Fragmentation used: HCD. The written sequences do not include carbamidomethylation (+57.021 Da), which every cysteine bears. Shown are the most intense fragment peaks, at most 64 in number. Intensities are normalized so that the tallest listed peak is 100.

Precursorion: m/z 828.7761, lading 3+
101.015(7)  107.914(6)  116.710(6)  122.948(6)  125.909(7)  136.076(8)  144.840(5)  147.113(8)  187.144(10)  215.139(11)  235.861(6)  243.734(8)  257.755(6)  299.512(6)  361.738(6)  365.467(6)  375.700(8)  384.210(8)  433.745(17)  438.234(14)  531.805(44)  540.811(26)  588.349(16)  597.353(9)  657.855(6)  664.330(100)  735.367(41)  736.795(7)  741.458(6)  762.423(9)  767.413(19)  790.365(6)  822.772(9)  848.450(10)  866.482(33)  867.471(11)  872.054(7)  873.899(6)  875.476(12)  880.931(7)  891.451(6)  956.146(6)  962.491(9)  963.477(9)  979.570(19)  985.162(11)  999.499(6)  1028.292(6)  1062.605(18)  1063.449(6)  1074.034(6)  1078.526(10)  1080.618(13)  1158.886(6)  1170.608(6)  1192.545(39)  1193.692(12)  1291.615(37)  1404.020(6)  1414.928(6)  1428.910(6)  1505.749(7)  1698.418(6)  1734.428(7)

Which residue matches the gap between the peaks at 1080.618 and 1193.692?
The residue mass of leucine or isoleucine (L/I) is 113.084, which matches the gap of 113.074.

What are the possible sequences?
TLRNPNAVLTLVDDNLAPEYQK - near certain

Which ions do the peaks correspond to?
mz,ion
664.33,y(5)
531.81,b(10)-H2O(2+)
735.37,y(6)
1192.55,y(10)
1291.62,y(11)
866.48,b(8)
540.81,b(10)(2+)
979.57,b(9)
767.41,b(7)
1062.61,b(10)-H2O
433.75,b(8)(2+)
588.35,b(11)-H2O(2+)
438.23,y(3)
1080.62,b(10)
1193.69,b(11)
875.48,b(16)(2+)
215.14,b(2)
848.45,y(7)
187.14,a(2)
597.35,b(11)(2+)
822.77,parent-H2O(3+)
962.49,y(8)
136.08,imm. Y
147.11,y(1)
384.21,b(7)(2+)
375.70,b(7)-NH3(2+)
1505.75,y(13)